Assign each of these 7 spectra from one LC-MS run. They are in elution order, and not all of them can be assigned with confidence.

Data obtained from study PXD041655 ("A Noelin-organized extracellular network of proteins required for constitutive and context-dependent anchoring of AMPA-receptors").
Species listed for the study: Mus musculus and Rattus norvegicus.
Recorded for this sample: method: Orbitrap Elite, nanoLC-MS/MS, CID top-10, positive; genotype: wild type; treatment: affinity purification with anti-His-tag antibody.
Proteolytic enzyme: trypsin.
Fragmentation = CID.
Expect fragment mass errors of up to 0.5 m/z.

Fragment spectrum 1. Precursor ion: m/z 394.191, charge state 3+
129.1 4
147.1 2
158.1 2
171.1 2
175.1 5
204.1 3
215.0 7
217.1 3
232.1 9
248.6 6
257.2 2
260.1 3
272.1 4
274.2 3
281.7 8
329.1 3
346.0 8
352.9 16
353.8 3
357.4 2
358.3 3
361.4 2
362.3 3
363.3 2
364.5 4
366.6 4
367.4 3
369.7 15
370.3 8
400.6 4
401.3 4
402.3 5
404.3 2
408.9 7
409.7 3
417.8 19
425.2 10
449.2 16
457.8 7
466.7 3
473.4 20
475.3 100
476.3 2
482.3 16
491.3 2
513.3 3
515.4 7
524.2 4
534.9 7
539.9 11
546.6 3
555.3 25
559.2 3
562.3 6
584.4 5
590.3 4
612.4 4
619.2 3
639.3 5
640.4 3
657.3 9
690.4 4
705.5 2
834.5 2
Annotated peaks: y1 (147.1), y4 (449.2), y5 (562.3), y5++ (281.7), y6 (690.4), y8++ (475.3), y9++ (555.3), b2 (232.1), b4 (491.3), b5 (619.2)
Candidates:
1) AC[+57.0215]MQKLAC[+71.0371]GK, 75%

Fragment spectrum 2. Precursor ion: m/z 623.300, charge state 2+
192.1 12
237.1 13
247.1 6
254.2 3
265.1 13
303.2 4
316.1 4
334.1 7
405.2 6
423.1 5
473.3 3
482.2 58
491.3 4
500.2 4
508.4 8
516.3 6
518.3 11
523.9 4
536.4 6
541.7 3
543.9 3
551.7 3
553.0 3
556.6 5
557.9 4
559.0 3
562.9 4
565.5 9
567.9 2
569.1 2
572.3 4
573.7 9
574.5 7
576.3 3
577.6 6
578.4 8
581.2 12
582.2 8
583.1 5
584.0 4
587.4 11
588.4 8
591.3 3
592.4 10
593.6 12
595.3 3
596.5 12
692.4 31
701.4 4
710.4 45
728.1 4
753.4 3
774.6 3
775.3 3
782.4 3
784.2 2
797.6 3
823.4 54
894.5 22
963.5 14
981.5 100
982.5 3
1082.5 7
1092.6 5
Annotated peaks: y3 (303.2), y5 (581.2), y6 (710.4), y7 (823.4), y8 (894.5), y9 (981.5), y9++ (491.3), y10 (1082.5), y10++ (541.7), b2 (265.1), b5 (536.4), y6-H2O (692.4), y9-H2O (963.5), y9-H2O++ (482.2), b2-H2O (247.1), b3-H2O (334.1), b4-H2O (405.2), b5-H2O (518.3), a2 (237.1)
Candidates:
1) YTSALT[+27.9949]YDGVK, 90%
PTMs: formylation on T6
Molecular formula: C56H84N12O20
Intensity explained: 64%
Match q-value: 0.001

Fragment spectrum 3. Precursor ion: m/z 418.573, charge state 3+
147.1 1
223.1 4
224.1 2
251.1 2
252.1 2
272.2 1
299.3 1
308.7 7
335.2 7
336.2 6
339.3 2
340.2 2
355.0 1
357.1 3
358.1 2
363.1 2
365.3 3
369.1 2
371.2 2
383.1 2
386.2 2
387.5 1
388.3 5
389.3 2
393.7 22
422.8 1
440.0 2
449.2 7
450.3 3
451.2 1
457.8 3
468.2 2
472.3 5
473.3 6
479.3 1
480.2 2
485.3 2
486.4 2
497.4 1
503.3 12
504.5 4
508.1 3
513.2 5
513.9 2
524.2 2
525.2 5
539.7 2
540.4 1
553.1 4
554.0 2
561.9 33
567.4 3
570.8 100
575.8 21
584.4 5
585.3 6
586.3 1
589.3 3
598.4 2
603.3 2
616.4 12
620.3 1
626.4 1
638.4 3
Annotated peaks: y3 (388.3), y4 (503.3), y5 (616.4), y5++ (308.7), y6++ (365.3), y7++ (393.7), y10++ (570.8), b3 (357.1), b4 (468.2), b5 (525.2), b6 (638.4), y5-H2O (598.4), y10-H2O++ (561.9)
Candidates:
1) LNEQ[-17.0265]GLLDKLK, 70%

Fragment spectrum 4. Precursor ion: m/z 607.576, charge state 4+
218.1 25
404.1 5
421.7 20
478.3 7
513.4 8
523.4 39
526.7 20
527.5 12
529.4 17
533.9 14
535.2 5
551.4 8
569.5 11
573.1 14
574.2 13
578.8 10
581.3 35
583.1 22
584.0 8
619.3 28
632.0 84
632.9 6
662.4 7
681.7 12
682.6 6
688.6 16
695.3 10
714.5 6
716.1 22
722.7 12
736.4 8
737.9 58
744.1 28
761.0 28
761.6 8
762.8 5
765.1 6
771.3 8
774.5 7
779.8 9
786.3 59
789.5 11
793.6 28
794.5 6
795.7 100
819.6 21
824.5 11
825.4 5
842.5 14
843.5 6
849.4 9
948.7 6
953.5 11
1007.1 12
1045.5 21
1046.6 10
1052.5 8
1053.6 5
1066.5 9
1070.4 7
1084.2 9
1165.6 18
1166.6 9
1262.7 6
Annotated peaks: y2 (218.1), y4 (404.1), y6 (695.3), y7 (824.5), y8 (953.5), y9 (1066.5), y9++ (533.9), y12++ (688.6), y15+++ (581.3), y16+++ (619.3), y20+++ (786.3), b5 (573.1), b7 (842.5), b9 (1052.5), b9++ (526.7), b12++ (681.7), b13++ (737.9), b16++ (948.7), y14-H2O+++ (523.4), y14+++ or b14-H2O+++ (529.4), y10++ or b10++ (583.1), y11++ or b11++ (632.0), y14++ or b14-H2O++ (793.6), y10 or b10 (1165.6), b7 isotope (843.5), b9 isotope (1053.6)
Candidates:
1) AKM[+15.9949]D[-18.0106]ELRPLIPVLEEYKADAK, 65%
2) AKM[+15.9949]DE[-18.0106]LRPLIPVLEEYKADAK, 20%

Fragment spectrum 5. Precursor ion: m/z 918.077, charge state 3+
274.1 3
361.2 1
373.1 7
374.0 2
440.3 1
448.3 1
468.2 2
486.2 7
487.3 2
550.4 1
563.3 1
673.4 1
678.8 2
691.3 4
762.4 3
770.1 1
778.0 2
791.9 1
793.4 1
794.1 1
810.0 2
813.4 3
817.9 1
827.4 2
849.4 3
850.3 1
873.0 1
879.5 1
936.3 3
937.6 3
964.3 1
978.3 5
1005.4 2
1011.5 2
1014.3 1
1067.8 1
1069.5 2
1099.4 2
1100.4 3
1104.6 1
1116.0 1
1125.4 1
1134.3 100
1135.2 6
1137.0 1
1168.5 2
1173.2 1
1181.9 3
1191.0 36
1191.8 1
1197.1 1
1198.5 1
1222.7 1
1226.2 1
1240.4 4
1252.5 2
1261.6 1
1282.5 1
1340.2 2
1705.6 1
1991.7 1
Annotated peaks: y6 (691.3), y7 (762.4), y8 (849.4), y9 (936.3), y10 (1099.4), y17++ (978.3), y20++ (1134.3), y21++ (1191.0), b3 (274.1), b4 (373.1), b5 (486.2), b15++ (827.4), b5-H2O (468.2), b4 isotope (374.0), b5 isotope (487.3), y8 isotope (850.3)
Candidates:
1) [+27.9949]-STGVLPTNPEESWQVYSSAQDSEGR, 60%
2) S[+27.9949]TGVLPTNPEESWQVYSSAQDSEGR, 15%
3) ST[+27.9949]GVLPTNPEESWQVYSSAQDSEGR, 10%

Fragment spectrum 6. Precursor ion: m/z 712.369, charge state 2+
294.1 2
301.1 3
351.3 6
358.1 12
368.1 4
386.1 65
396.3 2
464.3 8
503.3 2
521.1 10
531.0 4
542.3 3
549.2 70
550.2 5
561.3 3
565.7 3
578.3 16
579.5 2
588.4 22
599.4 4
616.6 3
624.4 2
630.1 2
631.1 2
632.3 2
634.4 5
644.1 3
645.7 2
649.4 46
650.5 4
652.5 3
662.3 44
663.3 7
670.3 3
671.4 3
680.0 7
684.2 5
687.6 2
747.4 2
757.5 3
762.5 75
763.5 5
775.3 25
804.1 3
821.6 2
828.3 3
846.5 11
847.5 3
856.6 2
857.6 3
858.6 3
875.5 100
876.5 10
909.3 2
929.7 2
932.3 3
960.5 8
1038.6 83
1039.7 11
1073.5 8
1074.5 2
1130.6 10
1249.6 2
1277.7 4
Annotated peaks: y2 (294.1), y3 (351.3), y4 (464.3), y5 (578.3), y6 (649.4), y7 (762.5), y8 (875.5), y9 (1038.6), y10++ (588.4), b3 (386.1), b4 (549.2), b5 (662.3), b6 (775.3), b7 (846.5), b8 (960.5), b9 (1073.5), b10 (1130.6), b11 (1277.7), y5-NH3 (561.3), y8-H2O (857.6), b3-H2O (368.1), b6-H2O (757.5), a3 (358.1), a4 (521.1), a5 (634.4), a6 (747.4), b4 isotope (550.2), y5 isotope (579.5), y6 isotope (650.5), b5 isotope (663.3), y7 isotope (763.5), b7 isotope (847.5), y8 isotope (876.5), y9 isotope (1039.7), b9 isotope (1074.5)
Candidates:
1) [+27.9949]-GYHYIIANLGFK, 85%
PTMs: formylation on the N-terminus
Molecular formula: C69H98N16O17
Intensity explained: 89%
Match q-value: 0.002

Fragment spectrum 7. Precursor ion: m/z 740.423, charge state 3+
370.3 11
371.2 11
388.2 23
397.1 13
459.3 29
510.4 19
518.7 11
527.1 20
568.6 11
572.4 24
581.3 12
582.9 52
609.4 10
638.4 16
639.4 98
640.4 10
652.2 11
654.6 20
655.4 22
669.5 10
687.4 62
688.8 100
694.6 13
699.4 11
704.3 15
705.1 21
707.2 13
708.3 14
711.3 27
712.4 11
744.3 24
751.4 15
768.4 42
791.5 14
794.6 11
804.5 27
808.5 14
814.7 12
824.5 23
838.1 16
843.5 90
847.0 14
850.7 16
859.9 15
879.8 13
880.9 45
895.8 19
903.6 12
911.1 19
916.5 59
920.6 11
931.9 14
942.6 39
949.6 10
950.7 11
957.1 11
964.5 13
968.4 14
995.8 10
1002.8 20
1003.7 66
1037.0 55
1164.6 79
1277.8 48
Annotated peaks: y3 (388.2), y4 (459.3), y5 (572.4), y6 (687.4), y7 (744.3), y8 (843.5), y9 (942.6), y16++ (847.0), y17++ (903.6), b6 (655.4), b7 (768.4), b9 (964.5), b11 (1164.6), b11++ (582.9), b12 (1277.8), b12++ (639.4), b13++ (688.8), b16++ (824.5), b17++ (880.9), b18++ (916.5), b20++ (1037.0), y3-H2O (370.3), b4-NH3 (397.1)
Candidates:
1) N[+0.9840]GQLIQLPVAEIVVGDIAQIK, 80%
2) NGQ[+0.9840]LIQLPVAEIVVGDIAQIK, 15%